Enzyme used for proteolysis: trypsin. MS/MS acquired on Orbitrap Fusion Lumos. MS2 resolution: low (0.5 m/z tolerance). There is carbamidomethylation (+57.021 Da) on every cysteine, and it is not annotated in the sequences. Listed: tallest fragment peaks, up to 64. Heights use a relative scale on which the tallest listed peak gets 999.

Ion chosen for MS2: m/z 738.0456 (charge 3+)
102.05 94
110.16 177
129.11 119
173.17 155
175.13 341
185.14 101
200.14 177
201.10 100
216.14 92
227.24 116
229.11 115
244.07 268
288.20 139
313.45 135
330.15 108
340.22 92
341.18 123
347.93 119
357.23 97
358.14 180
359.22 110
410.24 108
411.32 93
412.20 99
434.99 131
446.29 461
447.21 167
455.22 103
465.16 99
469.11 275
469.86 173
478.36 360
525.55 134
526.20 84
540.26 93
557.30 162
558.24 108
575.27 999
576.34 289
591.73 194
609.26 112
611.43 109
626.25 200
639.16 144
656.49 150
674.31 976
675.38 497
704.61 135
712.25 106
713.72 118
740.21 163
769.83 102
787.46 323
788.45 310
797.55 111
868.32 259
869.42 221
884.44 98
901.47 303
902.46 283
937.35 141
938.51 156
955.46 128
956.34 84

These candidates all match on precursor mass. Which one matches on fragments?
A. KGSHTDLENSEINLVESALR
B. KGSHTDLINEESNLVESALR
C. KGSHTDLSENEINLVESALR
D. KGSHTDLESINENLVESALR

Candidate D, KGSHTDLESINENLVESALR. Matched b and y fragment ions: 16 for A, 14 for B, 16 for C and 19 for D.

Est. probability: 99%
Marked peaks:
m/z 110.16: immonium H
m/z 175.13: y1
m/z 288.20: y2
m/z 341.18: y3-H2O
m/z 359.22: y3
m/z 410.24: b4
m/z 446.29: y4
m/z 447.21: y4 13C
m/z 478.36: b9²⁺
m/z 557.30: y5-H2O
m/z 575.27: y5
m/z 576.34: y5 13C
m/z 591.73: b11²⁺
m/z 609.26: b6-NH3
m/z 626.25: b6
m/z 656.49: b12²⁺
m/z 674.31: y6
m/z 675.38: y6 13C
m/z 769.83: b14²⁺
m/z 787.46: y7
m/z 868.32: b8
m/z 901.47: y8
m/z 955.46: b9
m/z 956.34: b9 13C